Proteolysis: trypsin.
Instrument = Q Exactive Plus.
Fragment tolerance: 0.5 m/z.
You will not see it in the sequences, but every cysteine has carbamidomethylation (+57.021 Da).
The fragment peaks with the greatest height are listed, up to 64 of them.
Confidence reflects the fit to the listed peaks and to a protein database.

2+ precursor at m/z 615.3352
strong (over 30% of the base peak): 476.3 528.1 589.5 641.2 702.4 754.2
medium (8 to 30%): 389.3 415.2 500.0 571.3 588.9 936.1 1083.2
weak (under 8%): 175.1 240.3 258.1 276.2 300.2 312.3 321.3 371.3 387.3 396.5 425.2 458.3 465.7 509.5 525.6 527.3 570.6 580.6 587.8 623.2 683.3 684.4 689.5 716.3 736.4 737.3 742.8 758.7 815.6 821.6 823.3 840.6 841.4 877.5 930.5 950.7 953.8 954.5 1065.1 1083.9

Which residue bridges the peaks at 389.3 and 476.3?
Observed 87.0, residue mass 87.0, matched to serine (S).

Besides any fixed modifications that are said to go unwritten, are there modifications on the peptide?
Yes. Mods: cyclisation to pyroglutamate on the N-terminus.

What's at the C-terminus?
K, lysine.

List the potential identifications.
[-17.0265]-QTSDLLLSLEK (99%)

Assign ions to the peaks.
754.2: b7, 476.3: y4, 641.2: b6, 589.5: y5, 528.1: b5, 702.4: y6, 415.2: b4, 571.3: y5-H2O, 389.3: y3, 841.4: b8, 458.3: y4-H2O, 276.2: y2, 815.6: y7, 736.4: b7-H2O, 954.5: b9, 509.5: y9++, 684.4: y6-H2O, 465.7: y8++

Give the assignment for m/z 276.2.
The peak at m/z 276.2 belongs to y2, i.e. the last 2 residues (EK), charge 1+.

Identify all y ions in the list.
y2, y3, y4, y5, y6, y7, y8 and y9.

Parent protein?
Type II restriction enzyme BsuMI component YdiS (ydiS, O34885), residues 6 to 16.